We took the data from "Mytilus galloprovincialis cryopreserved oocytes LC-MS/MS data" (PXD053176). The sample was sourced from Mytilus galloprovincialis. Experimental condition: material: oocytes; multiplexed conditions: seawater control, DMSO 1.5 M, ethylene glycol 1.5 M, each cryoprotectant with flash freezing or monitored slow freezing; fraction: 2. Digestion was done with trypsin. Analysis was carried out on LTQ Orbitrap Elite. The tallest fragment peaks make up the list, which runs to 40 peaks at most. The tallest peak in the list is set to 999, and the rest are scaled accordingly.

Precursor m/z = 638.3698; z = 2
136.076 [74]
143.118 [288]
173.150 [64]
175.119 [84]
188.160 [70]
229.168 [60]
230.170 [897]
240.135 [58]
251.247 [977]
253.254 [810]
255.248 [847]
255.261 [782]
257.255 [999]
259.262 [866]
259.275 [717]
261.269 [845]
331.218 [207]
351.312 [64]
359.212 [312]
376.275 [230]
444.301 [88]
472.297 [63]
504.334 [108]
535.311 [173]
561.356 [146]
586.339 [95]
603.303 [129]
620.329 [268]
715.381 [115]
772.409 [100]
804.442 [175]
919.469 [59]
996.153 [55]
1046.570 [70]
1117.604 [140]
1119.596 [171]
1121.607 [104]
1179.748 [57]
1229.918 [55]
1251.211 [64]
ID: (tmt)-EINEGQK(tmt)
Chance of being right: 90%
Modified residues: a TMT 6/10/11-plex tag on the N-terminus and a TMT 6/10/11-plex tag on K7 | Intensity explained: 22% | Bond coverage: 6 of 6 | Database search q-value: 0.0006 | Organism: Mytilus galloprovincialis | Precursor neutral mass: 1274.725 Da | Order not shown by the fragments: none
Interpreted peaks: cleaved tag 230.170, b1 359.212, y1 376.275, a1 331.218, y5 804.442, y3 561.356, b4 715.381, y2 504.334, b5 772.409, b3 586.339, a2 444.301, b2 472.297